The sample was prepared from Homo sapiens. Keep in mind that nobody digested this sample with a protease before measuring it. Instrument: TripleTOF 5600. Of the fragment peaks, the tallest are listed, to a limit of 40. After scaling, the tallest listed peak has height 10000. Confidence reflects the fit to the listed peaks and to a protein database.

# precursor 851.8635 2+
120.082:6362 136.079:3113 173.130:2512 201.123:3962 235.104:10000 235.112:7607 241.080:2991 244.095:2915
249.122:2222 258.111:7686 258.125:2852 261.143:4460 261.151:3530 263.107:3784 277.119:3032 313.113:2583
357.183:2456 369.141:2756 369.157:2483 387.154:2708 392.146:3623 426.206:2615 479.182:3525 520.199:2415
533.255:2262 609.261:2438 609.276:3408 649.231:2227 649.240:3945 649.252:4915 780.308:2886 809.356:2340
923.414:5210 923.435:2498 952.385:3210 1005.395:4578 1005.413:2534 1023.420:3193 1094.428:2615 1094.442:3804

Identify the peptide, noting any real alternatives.
DFEQEMATAASSSSLE
Est. probability: 0.99

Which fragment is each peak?
120.082 (immonium F), 235.104 (a2), 261.143 (y2), 263.107 (b2), 369.141 (int. EQE-H2O), 387.154 (int. EQE), 392.146 (b3), 520.199 (b4), 609.276 (y6), 649.252 (b5), 923.435 (y10), 952.385 (b8), 1005.395 (b9-H2O), 1023.420 (b9), 1094.442 (b10)

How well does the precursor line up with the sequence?
The calculated value is m/z 851.8593, and the resulting error is +5.0 ppm.

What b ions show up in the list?
b2, b3, b4, b5, b8, b9 and b10.

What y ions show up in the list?
y2, y6 and y10.